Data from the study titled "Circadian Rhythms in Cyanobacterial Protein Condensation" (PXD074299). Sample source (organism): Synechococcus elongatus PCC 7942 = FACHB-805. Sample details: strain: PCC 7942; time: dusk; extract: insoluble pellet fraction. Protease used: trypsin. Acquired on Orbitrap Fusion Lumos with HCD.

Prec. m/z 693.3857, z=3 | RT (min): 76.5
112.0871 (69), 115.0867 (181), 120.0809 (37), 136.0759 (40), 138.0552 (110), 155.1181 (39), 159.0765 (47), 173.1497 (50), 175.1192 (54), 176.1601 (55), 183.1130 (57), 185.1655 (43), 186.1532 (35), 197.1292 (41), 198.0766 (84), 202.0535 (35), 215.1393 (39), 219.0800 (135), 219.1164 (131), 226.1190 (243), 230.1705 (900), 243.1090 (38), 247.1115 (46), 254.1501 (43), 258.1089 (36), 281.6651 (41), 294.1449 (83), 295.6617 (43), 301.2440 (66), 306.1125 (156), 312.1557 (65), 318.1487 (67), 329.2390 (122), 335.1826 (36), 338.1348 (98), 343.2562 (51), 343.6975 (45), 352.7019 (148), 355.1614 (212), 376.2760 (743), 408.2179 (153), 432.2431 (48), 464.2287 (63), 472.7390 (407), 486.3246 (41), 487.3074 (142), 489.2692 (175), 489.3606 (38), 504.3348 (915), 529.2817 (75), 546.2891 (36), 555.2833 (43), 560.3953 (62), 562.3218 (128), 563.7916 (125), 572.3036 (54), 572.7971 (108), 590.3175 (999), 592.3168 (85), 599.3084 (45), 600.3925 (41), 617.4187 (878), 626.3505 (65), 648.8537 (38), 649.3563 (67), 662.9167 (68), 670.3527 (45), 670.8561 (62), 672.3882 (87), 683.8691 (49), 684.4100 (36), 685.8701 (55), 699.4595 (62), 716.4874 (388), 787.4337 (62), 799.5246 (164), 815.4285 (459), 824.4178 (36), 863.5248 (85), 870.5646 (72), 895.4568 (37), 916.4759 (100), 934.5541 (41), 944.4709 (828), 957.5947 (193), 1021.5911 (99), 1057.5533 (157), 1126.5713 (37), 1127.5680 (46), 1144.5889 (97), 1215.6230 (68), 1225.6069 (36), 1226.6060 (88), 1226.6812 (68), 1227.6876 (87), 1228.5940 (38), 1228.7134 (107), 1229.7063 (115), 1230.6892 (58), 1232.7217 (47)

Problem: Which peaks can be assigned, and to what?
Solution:
376.2760,y_1 +K[+229.1629]
504.3348,y_2 +Q
617.4187,y_3 +L
716.4874,y_4 +V
863.5248,y_5 +M[+15.9949]
934.5541,y_6 +A
1021.5911,y_7 +S
329.2390,b_1 +[+229.1629]-V
489.2692,b_2 +C[+57.0215]
590.3175,b_3 +T
815.4285,b_5 +PQ
944.4709,b_6 +E
1057.5533,b_7 +I
1144.5889,b_8 +S
1215.6230,b_9 +A
486.3246,y_2-H2O
487.3074,y_2-NH3
600.3925,y_3-NH3
699.4595,y_4-NH3
799.5246,y_5-CH4SO
870.5646,y_6-CH4SO
957.5947,y_7-CH4SO
572.3036,b_3-H2O
1126.5713,b_8-H2O
1127.5680,b_8-NH3
301.2440,a_1
562.3218,a_3
787.4337,a_5
916.4759,a_6
159.0765,int(SA)
219.0800,int(AM[+15.9949])
219.1164,int(M[+15.9949]V-CO)
226.1190,int(PQ)
247.1115,int(M[+15.9949]V)
258.1089,int(QE)
306.1125,int(SAM[+15.9949])
318.1487,int(AM[+15.9949]V)
355.1614,int(PQE)
555.2833,int(PQEIS)
230.1705,cleaved tag

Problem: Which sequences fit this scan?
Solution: [+229.1629]-VC[+57.0215]TPQEISAM[+15.9949]VLQK[+229.1629] 99%

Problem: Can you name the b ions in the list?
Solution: b1, b2, b3, b5, b6, b7, b8 and b9.

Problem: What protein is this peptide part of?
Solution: Chaperone protein dnaK1 (dnaK1, P50020), residues 107 to 120 (shared; other genes: 1).

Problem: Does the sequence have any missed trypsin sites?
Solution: Zero missed sites.